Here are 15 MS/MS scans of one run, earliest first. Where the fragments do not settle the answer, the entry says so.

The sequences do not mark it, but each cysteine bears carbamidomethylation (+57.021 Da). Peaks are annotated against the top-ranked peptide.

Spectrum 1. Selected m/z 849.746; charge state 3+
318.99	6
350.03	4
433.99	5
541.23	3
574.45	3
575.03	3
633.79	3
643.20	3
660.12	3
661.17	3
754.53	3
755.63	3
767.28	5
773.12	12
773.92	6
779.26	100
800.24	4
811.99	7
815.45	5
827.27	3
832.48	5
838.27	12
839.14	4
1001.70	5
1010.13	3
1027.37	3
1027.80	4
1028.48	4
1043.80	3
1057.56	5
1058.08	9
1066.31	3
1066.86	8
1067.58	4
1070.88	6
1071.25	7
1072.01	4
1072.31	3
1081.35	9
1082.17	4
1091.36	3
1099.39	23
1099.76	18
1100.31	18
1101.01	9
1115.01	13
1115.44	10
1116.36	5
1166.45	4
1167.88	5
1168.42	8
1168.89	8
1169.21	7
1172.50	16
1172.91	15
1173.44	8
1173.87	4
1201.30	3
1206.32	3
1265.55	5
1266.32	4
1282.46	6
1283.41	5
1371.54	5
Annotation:
y3 +DGK: 318.99
y4 +N(+0.98): 433.99
y6 +NI: 661.17
y10: 1081.35
y12 +SN: 1282.46
y20 2+: 1027.37
y21 2+ +S: 1070.88
y22 2+ +G: 1099.39
y23 2+ +H: 1168.42
y23 3+: 779.26
b3 +LVH: 350.03
b7: 767.28
b8 +A: 838.27
b12: 1166.45
b13 +V: 1265.55
b21 2+: 1057.56
b22 2+ +N(+0.98): 1115.01
b23 2+ +D: 1172.50
y6-H2O: 643.20
y23-H2O 3+ or b16-H2O 2+: 773.12
b8 13C: 839.14
y10 13C: 1082.17
y12 13C: 1283.41
Candidates, best first:
- LVHGSCLASIGAVSNPDHANIN(+0.98)DGK (0.65)
- LVHGSCLASIGAVSNPDHAN(+0.98)INDGK (0.30)
Positional isomers that this scan does not fully resolve.

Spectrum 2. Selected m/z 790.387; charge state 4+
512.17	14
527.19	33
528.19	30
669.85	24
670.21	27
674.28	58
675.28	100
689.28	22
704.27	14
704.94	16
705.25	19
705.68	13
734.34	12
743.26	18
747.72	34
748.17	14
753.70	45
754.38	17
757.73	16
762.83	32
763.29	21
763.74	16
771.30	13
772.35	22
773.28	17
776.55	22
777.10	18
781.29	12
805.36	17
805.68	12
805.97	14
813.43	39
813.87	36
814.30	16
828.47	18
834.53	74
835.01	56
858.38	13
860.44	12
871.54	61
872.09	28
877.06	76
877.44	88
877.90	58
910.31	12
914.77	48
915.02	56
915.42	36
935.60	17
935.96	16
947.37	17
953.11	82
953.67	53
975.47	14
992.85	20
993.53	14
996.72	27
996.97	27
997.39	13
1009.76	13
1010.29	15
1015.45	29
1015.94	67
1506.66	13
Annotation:
y7: 858.38
y11 2+: 669.85
y13 2+ +GE: 762.83
y14 2+ +T: 813.43
y16 2+ +DE: 935.60
y17 2+ +D: 992.85
y18 3+ +K: 705.25
y20 3+ +TL: 776.55
y21 3+ +S: 805.68
y22 3+ +S: 834.53
y25 3+ +NLQ: 953.11
y26 3+ +M: 996.72
b17 2+: 910.31
y13-H2O: 1506.66
b5-NH3: 512.17
y12 2+ or b20 3+: 734.34
b25 3+ or y24 3+: 914.77
Candidates, best first:
- LGMNLQSSTLKDDETGEPFHVQQADQIR isolated at M+1 (0.98)
Modified residues: none; Explained intensity: 25%; Cleavages seen: 12 of 27; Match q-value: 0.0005; Residues whose order the peaks leave open: L1-G2, N4-Q6, T9-L10, D13-E14, G16-E17, P18-V21, Q22-R28

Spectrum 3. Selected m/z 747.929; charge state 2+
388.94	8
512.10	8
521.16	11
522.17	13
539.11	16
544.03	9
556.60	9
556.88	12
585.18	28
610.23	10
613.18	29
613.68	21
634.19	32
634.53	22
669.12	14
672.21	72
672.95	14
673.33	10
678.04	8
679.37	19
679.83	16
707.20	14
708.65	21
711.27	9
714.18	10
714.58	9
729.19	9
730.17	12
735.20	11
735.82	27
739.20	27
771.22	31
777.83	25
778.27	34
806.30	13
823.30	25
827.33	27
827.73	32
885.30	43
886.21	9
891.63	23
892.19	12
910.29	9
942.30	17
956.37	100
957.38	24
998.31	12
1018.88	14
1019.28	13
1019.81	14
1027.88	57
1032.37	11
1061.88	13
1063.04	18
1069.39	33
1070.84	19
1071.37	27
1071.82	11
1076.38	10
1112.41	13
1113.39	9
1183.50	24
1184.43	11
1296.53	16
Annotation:
y3 +LEK: 388.94
y5 +PV: 585.18
y6 +S: 672.21
y7 +V: 771.22
y8 +N: 885.30
y9 +A: 956.37
y10 +L: 1069.39
y11 +N: 1183.50
y12 +L: 1296.53
b5: 539.11
b6 +A: 610.23
b8 +NV: 823.30
b9 +S: 910.29
b5-H2O: 521.16
b5-NH3: 522.17
b7-NH3: 707.20
b8-NH3: 806.30
y8 13C: 886.21
y9 13C: 957.38
y11 13C: 1184.43
Candidates, best first:
- PTLNLANVSPVLEK (0.99)
Modified residues: none; Explained intensity: 40%; Cleavages seen: 9 of 13; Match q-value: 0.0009; Residues whose order the peaks leave open: P1-T2, P10-V11, L12-K14

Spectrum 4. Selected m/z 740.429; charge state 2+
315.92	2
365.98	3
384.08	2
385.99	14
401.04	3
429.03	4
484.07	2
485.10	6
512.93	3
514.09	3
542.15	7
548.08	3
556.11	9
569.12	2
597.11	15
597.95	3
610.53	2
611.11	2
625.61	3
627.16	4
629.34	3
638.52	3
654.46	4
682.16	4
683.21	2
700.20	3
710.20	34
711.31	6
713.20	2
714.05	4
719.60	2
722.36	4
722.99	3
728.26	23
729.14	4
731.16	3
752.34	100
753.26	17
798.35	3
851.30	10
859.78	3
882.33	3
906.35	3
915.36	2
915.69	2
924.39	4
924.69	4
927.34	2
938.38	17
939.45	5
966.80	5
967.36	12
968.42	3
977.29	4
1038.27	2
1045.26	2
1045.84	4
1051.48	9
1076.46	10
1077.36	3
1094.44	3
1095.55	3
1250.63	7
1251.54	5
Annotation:
y3 +RPN: 385.99
y4 +V: 485.10
y5 +A: 556.11
y7 +PV: 752.34
y8 +V: 851.30
y9 +S: 938.38
y10 +L: 1051.48
b3 +LSD: 315.92
b4 +I: 429.03
b5 +L: 542.15
b6 +S: 629.34
b7 +V: 728.26
b9 +PV: 924.39
b11 +AV: 1094.44
b12 +R: 1250.63
b6-H2O: 611.11
b7-H2O: 710.20
b9-H2O: 906.35
b11-H2O: 1076.46
a4: 401.04
a10: 967.36
b7-H2O 13C: 711.31
b7 13C: 729.14
y7 13C: 753.26
y9 13C: 939.45
b11-H2O 13C: 1077.36
b11 13C: 1095.55
b12 13C: 1251.54
Candidates, best first:
- LSDILSVPVAVRPN (0.99)
Modified residues: none; Explained intensity: 73%; Cleavages seen: 9 of 13; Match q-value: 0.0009; Residues whose order the peaks leave open: L1-D3, P8-V9, P13-N14

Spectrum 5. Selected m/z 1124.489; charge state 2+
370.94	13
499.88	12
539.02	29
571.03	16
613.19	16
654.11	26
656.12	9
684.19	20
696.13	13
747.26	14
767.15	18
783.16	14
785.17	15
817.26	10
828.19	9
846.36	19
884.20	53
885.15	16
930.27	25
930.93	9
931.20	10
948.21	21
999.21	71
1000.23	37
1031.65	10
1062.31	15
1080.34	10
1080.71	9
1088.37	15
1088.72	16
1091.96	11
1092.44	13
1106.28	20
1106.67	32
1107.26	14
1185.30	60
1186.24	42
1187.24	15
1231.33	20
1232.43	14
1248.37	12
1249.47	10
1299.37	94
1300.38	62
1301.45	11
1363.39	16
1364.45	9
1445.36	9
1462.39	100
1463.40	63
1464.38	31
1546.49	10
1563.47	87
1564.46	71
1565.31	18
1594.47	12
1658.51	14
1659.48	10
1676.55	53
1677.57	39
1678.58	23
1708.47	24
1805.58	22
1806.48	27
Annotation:
y5: 539.02
y6 +D: 654.11
y7 +E: 783.16
y8 +T: 884.20
y9 +D: 999.21
y10 +W: 1185.30
y11 +N: 1299.37
y12 +Y: 1462.39
y13 +T: 1563.47
y14 +L: 1676.55
y15 +E: 1805.58
y18 2+ +PCL: 1088.37
b5: 571.03
b6 +L: 684.19
b7 +T: 785.17
b8 +Y: 948.21
b9 +N: 1062.31
b10 +W: 1248.37
b11 +D: 1363.39
b14 +TED: 1708.47
y12-NH3: 1445.36
y13-NH3: 1546.49
y14-H2O: 1658.51
b7-H2O: 767.15
b8-H2O: 930.27
b10-NH3: 1231.33
a6: 656.12
y8 13C: 885.15
y9 13C: 1000.23
y10 13C: 1186.24
b10-NH3 13C: 1232.43
b10 13C: 1249.47
y11 13C: 1300.38
b11 13C: 1364.45
y12 13C: 1463.40
y13 13C: 1564.46
y14 13C: 1677.57
y15 13C: 1806.48
Candidates, best first:
- APCLELTYNWDTEDYSGGR isolated at M+1 (0.99)
Modified residues: only the fixed ones; Explained intensity: 77%; Cleavages seen: 12 of 18; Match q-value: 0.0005; Residues whose order the peaks leave open: P2-L4, Y15-R19

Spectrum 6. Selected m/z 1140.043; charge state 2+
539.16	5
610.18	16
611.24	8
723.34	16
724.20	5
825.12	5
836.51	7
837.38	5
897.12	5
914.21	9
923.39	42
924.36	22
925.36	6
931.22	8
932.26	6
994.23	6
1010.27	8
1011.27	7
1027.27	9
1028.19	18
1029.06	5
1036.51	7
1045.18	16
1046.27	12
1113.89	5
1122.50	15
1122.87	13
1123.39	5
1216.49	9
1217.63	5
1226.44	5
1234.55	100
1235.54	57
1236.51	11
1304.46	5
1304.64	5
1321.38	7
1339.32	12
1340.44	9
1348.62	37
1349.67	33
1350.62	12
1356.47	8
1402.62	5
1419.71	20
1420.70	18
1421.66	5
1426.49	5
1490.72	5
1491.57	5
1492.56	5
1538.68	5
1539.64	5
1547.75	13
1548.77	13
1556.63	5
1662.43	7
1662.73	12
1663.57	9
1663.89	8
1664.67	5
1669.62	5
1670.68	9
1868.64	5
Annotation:
y4: 539.16
y5 +A: 610.18
y6 +L: 723.34
y7 +I: 836.51
y8 +S: 923.39
y9 +L: 1036.51
y11 +PT: 1234.55
y12 +N: 1348.62
y13 +A: 1419.71
y14 +A: 1490.72
y15 +G: 1547.75
y16 +N(+0.98): 1662.73
b10: 931.22
b11 +N: 1045.18
b14 +PTL: 1356.47
b16 +SI: 1556.63
b17 +L: 1669.62
b19 +AQ: 1868.64
y11-H2O: 1216.49
y13-NH3: 1402.62
b10-NH3: 914.21
b11-H2O: 1027.27
b11-NH3: 1028.19
b13-NH3: 1226.44
b15-NH3: 1426.49
b16-H2O: 1538.68
y5 13C: 611.24
y6 13C: 724.20
y7 13C: 837.38
y8 13C: 924.36
b11-NH3 13C: 1029.06
b11 13C: 1046.27
y11 13C: 1235.54
y12 13C: 1349.67
y13 13C: 1420.70
y14 13C: 1491.57
y15 13C: 1548.77
y16 13C: 1663.57
Candidates, best first:
- ADDNNSN(+0.98)GAANPTLSILAQYTK (0.80)
- ADDNN(+0.98)SNGAANPTLSILAQYTK (0.05)
Positional isomers that this scan does not fully resolve.

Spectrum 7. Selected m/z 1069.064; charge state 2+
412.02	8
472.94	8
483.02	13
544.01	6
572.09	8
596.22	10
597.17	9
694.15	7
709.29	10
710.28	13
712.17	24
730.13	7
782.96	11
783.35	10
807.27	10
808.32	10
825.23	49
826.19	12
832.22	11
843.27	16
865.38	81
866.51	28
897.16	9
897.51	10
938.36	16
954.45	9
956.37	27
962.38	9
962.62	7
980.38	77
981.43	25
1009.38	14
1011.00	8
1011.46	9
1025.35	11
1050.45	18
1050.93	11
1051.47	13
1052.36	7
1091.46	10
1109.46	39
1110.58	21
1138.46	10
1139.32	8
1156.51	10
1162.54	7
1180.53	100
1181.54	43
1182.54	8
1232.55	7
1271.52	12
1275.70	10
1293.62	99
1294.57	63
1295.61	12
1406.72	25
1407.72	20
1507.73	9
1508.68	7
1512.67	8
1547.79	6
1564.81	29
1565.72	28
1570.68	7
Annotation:
y4: 412.02
y5 +A: 483.02
y6 +L: 596.22
y7 +I: 709.29
y8 +V: 808.32
y9 +G: 865.38
y10 +D: 980.38
y11 +E: 1109.46
y12 +A: 1180.53
y13 +I: 1293.62
y14 +I: 1406.72
y15 +T: 1507.73
y16 +G: 1564.81
y16 2+: 782.96
y18 2+ +EV: 897.16
y19 2+ +D: 954.45
y20 2+ +L: 1011.46
b4: 472.94
b5 +V: 572.09
b7 +GT: 730.13
b8 +I: 843.27
b9 +I: 956.37
b11 +AE: 1156.51
b12 +D: 1271.52
y10-H2O: 962.38
y11-H2O: 1091.46
y12-H2O: 1162.54
y16-NH3: 1547.79
b7-H2O: 712.17
b8-H2O: 825.23
b9-H2O: 938.36
b10-H2O: 1009.38
b11-H2O: 1138.46
a5: 544.01
a15: 1512.67
y9 13C: 866.51
y10 13C: 981.43
y11 13C: 1110.58
b11-H2O 13C: 1139.32
y12 13C: 1181.54
y13 13C: 1294.57
y14 13C: 1407.72
y15 13C: 1508.68
y16 13C: 1565.72
Candidates, best first:
- N(+0.98)LDEVGTIIAEDGVILAAGHK isolated at M+1 (0.90)
Modified residues: deamidation on N1; Explained intensity: 84%; Cleavages seen: 17 of 20; Residues whose order the peaks leave open: A18-K21

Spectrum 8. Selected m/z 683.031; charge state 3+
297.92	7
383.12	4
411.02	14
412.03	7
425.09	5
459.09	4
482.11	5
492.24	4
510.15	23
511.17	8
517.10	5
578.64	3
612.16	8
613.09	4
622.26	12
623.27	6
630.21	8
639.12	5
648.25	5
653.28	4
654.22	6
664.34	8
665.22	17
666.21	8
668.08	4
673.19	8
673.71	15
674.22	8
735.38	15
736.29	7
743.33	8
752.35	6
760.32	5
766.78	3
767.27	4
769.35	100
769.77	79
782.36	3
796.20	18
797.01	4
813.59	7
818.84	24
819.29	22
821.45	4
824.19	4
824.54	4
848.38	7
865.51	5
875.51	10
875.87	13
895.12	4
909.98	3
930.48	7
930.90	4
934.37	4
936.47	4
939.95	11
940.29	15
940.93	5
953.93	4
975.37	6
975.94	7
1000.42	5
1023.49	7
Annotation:
y3 +LHR: 425.09
y5 +DI: 653.28
y6 +V: 752.35
y7 +I: 865.51
y8 +A: 936.47
y13 2+: 769.35
y14 2+ +V: 818.84
y15 2+ +L: 875.87
y16 2+ +E: 940.29
y17 2+ +A: 975.37
b3 +PAE: 297.92
b4 +L: 411.02
b5 +V: 510.15
y6-NH3: 735.38
b5 13C: 511.17
y6-NH3 13C: 736.29
Candidates, best first:
- PAELVPACSWAIVDILHR (0.99)
Modified residues: only the fixed ones; Explained intensity: 40%; Cleavages seen: 10 of 17; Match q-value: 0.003; Residues whose order the peaks leave open: P6-W10, D14-I15, L16-R18

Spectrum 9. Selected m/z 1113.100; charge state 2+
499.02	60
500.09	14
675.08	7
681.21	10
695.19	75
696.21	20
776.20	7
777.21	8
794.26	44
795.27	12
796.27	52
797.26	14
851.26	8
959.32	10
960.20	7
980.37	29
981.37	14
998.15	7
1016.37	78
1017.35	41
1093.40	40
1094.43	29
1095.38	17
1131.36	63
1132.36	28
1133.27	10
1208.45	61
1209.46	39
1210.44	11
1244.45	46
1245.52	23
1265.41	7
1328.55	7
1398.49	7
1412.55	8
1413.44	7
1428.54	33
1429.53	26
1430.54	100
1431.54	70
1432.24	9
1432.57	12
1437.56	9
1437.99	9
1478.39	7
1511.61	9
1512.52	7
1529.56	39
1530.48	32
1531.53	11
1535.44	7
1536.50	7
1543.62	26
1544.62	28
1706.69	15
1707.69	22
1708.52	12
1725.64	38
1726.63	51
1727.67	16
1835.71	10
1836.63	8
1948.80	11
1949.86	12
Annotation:
y4: 499.02
y6 +PV: 695.19
y7 +T: 796.27
y8 +Y: 959.32
y9 +G: 1016.37
y10 +D: 1131.36
y11 +L: 1244.45
y12 +W: 1430.54
y13 +I: 1543.62
y14 +Y: 1706.69
y15 +E: 1835.71
y16 +L: 1948.80
b5: 681.21
b6 +I: 794.26
b7 +W: 980.37
b8 +L: 1093.40
b9 +D: 1208.45
b10 +G: 1265.41
b11 +Y: 1428.54
b12 +T: 1529.56
b14 +PV: 1725.64
y12-H2O: 1412.55
b6-H2O: 776.20
b6-NH3: 777.21
b12-H2O: 1511.61
b14-H2O: 1707.69
y6 13C: 696.21
b6 13C: 795.27
y7 13C: 797.26
y8 13C: 960.20
b7 13C: 981.37
y9 13C: 1017.35
b8 13C: 1094.43
y10 13C: 1132.36
b9 13C: 1209.46
y11 13C: 1245.52
b11 13C: 1429.53
y12 13C: 1431.54
b12 13C: 1530.48
y13 13C: 1544.62
b14-H2O 13C: 1708.52
b14 13C: 1726.63
y15 13C: 1836.63
y16 13C: 1949.86
Candidates, best first:
- FKLEYIWLDGYTPVPNLR isolated at M+1 (0.90)
Modified residues: none; Explained intensity: 88%; Cleavages seen: 12 of 17; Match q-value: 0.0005; Residues whose order the peaks leave open: F1-K2, P13-V14, P15-R18

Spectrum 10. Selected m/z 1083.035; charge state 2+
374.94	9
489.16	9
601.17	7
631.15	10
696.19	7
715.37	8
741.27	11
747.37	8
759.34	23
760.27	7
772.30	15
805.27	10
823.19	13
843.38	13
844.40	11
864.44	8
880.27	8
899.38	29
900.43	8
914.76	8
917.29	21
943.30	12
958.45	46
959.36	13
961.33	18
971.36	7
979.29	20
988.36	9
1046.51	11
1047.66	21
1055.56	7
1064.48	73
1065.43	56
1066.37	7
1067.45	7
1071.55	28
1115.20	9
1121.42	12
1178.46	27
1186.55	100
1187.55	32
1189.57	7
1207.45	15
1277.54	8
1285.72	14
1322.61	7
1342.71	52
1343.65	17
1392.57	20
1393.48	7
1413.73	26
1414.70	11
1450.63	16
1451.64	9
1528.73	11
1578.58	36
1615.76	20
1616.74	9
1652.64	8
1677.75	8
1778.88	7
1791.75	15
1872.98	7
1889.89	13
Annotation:
y5: 601.17
y6 +N: 715.37
y7 +G: 772.30
y8 +A: 843.38
y9 +D: 958.45
y10 +I: 1071.55
y11 +D: 1186.55
y12 +V: 1285.72
y13 +G: 1342.71
y14 +A: 1413.73
y15 +D: 1528.73
y16 +S: 1615.76
y17 +Y: 1778.88
b8: 823.19
b9 +G: 880.27
b10 +V: 979.29
b12 +DI: 1207.45
b13 +D: 1322.61
b15 +AG: 1450.63
b17 +NL: 1677.75
b19 +LV: 1889.89
b8-H2O: 805.27
b10-H2O: 961.33
b12-H2O: 1189.57
b19-NH3: 1872.98
y9 13C: 959.36
y11 13C: 1187.55
y13 13C: 1343.65
y14 13C: 1414.70
b15 13C: 1451.64
y16 13C: 1616.74
Candidates, best first:
- N(+0.98)GLTYSDAGVDIDAGNLLVEK (0.98)
Modified residues: deamidation on N1; Explained intensity: 53%; Cleavages seen: 15 of 20; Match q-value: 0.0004; Residues whose order the peaks leave open: N1-T4, L18-V19, E20-K21

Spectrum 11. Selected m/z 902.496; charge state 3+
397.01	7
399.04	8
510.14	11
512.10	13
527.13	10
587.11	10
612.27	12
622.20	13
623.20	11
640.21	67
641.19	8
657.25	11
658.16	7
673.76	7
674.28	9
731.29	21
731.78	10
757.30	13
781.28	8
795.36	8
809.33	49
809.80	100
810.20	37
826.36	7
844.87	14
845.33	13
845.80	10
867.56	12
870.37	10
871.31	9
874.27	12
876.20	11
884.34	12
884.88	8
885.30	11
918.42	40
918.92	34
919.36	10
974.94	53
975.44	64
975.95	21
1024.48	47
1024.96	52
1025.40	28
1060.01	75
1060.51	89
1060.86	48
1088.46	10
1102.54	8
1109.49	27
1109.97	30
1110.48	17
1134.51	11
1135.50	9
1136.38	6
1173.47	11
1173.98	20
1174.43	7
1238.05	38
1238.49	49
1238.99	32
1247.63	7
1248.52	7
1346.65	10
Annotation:
y7: 657.25
y13: 1346.65
y13 2+: 674.28
y14 2+ +N(+0.98): 731.29
y16 2+ +GV: 809.80
y17 2+ +A: 844.87
y18 2+ +F: 918.42
y19 2+ +I: 975.44
y20 2+ +V: 1024.48
y21 2+ +A: 1060.51
y22 2+ +V: 1109.97
y23 2+ +Q: 1173.98
y24 2+ +E: 1238.49
b5: 587.11
b7 +AV: 757.30
b8 +I: 870.37
b10 +FA: 1088.46
y15 2+ or b15-H2O 2+: 781.28
Candidates, best first:
- TEEQVAVIFAGVN(+0.98)GYLDKLPVASVGK (0.90)
Modified residues: deamidation on N13; Explained intensity: 39%; Cleavages seen: 12 of 25; Residues whose order the peaks leave open: T1-E2, G11-V12, G14-L19, P20-K26

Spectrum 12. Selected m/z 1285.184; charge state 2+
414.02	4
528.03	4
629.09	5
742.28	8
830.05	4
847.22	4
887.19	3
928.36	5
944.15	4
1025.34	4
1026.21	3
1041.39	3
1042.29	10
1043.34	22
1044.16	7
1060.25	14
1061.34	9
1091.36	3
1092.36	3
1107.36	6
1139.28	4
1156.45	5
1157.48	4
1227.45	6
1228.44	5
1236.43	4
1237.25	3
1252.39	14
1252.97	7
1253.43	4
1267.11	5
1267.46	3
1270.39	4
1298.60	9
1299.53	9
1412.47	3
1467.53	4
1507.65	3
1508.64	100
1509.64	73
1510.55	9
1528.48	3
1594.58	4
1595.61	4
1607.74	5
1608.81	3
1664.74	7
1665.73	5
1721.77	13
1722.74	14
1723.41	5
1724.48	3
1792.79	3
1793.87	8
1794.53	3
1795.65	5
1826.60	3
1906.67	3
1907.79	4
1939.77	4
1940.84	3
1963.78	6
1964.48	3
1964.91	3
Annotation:
y4: 414.02
y5 +N: 528.03
y6 +T: 629.09
y7 +I: 742.28
y9 +SV: 928.36
y10 +L: 1041.39
y11 +D: 1156.45
y12 +A: 1227.45
y13 +A: 1298.60
y15 +PI: 1508.64
y16 +V: 1607.74
y17 +G: 1664.74
y18 +G: 1721.77
y19 +A: 1792.79
b8: 847.22
b11 +GGV: 1060.25
b13 +PI: 1270.39
b15 +AA: 1412.47
b19: 1826.60
b20 +I: 1939.77
b8-NH3: 830.05
b9-NH3: 887.19
b10-NH3: 944.15
b11-H2O: 1042.29
b11-NH3: 1043.34
b13-H2O: 1252.39
b11-NH3 13C: 1044.16
b11 13C: 1061.34
y12 13C: 1228.44
y15 13C: 1509.64
y16 13C: 1608.81
y17 13C: 1665.73
y18 13C: 1722.74
b20 13C: 1940.84
Candidates, best first:
- YQAELGNAGGVPIAADLSVITNPIGK isolated at M+1 (0.99)
Modified residues: none; Explained intensity: 75%; Cleavages seen: 14 of 25; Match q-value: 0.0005; Residues whose order the peaks leave open: Y1-N7, P12-I13, S18-V19, P23-K26

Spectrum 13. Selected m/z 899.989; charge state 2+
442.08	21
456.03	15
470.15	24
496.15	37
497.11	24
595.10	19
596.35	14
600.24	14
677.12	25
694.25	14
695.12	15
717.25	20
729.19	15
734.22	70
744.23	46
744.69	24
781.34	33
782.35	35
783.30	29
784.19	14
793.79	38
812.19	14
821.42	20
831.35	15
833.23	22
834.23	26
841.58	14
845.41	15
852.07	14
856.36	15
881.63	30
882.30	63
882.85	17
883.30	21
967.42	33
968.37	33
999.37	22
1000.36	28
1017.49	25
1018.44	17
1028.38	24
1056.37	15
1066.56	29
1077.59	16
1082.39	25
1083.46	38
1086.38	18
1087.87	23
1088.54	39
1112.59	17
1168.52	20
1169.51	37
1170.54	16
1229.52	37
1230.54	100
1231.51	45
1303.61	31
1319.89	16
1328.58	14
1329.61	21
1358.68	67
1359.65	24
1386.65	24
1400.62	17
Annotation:
y4: 496.15
y5 +V: 595.10
y6 +V: 694.25
y7 +S: 781.34
y9 +SV: 967.42
y10 +D: 1082.39
y11 +F: 1229.52
y12 +V: 1328.58
b5: 470.15
b8 +VFD: 831.35
b10 +SV: 1017.49
b10-H2O: 999.37
b11-H2O: 1086.38
a5: 442.08
b10 13C: 1018.44
Candidates, best first:
- IAVDAVFDSVSVVTTFK isolated at M+1 (0.99)
Modified residues: none; Explained intensity: 21%; Cleavages seen: 8 of 16; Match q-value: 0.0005; Residues whose order the peaks leave open: I1-A5, S9-V10, T14-K17

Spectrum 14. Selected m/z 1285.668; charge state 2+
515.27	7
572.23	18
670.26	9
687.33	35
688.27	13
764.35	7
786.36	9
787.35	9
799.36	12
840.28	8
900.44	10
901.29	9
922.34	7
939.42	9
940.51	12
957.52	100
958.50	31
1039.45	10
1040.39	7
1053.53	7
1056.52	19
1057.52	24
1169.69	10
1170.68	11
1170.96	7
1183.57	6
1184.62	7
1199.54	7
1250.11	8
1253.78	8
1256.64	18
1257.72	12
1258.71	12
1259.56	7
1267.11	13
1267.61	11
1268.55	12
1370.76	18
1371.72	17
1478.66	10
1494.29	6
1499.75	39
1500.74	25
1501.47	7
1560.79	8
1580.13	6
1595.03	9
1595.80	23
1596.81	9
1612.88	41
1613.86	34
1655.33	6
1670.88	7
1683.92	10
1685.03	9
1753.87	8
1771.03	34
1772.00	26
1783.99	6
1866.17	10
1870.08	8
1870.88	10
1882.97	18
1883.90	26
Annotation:
y6: 687.33
y7 +V: 786.36
y8 +N: 900.44
y9 +G: 957.52
y10 +V: 1056.52
y11 +L: 1169.69
y12 +S: 1256.64
y13 +N: 1370.76
y14 +E: 1499.75
y15 +I: 1612.88
y16 +A: 1683.92
y17 +S: 1771.03
y18 +V: 1870.08
y23 2+: 1170.68
b5: 515.27
b17: 1670.88
b19 +NV: 1883.90
y9-H2O: 939.42
y17-NH3: 1753.87
b11-H2O: 1053.53
b12-NH3: 1183.57
b16-H2O: 1595.80
y9-NH3 or b10-H2O: 940.51
y6 13C: 688.27
y12 13C: 1257.72
y13 13C: 1371.72
y14 13C: 1500.74
y16 13C: 1685.03
y17 13C: 1772.00
Candidates, best first:
- TENVAN(+0.98)AVSAIENSLVGNVNGLVER (0.65)
- TEN(+0.98)VANAVSAIENSLVGNVNGLVER (0.15)

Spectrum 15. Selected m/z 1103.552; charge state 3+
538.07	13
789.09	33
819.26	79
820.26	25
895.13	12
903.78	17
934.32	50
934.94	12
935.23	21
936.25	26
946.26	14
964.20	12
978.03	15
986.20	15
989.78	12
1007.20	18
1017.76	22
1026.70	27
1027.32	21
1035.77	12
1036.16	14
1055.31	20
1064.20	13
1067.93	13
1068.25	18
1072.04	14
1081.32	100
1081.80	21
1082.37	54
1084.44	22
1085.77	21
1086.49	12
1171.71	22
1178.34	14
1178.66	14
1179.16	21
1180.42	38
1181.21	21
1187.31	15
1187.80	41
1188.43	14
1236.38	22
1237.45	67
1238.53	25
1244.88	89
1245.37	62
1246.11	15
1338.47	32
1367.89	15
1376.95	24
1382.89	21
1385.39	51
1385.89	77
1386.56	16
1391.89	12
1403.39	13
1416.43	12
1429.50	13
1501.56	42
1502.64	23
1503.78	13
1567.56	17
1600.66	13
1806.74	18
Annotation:
y4: 538.07
y7 +PAI: 819.26
y8 +D: 934.32
y9 +F: 1081.32
y10 +V: 1180.42
y11 +G: 1237.45
y12 +T: 1338.47
y13 +Y: 1501.56
y14 +V: 1600.66
y17 2+ +ASL: 936.25
y25 2+: 1391.89
b9: 986.20
b11 +SY: 1236.38
b17: 1806.74
b17 2+: 903.78
b19 2+ +YT: 1035.77
b20 2+ +G: 1064.20
b22 2+ +VF: 1187.80
b23 2+ +D: 1244.88
b26 2+ +PAI: 1385.89
b27 2+ +S: 1429.50
b29 2+ +YL: 1567.56
b10-H2O or b20-H2O 2+: 1055.31
b26-NH3 2+ or b26-H2O 2+: 1376.95
y7 13C: 820.26
y11 13C: 1238.53
y13 13C: 1502.64
Candidates, best first:
- GPDQKPTDFSYSIASLVYTGVFDPAISYLR isolated at M+1 (0.98)
Modified residues: none; Explained intensity: 55%; Cleavages seen: 15 of 29; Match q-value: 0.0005; Residues whose order the peaks leave open: G1-K5, P6-F9, S10-Y11, S12-I13, A14-L16, P24-I26, Y28-L29

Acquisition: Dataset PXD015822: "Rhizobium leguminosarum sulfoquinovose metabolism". Sample from Rhizobium cf. leguminosarum. Protease: trypsin. Acquisition: CID on LTQ Orbitrap Elite. MS2 resolution: low (0.5 m/z tolerance).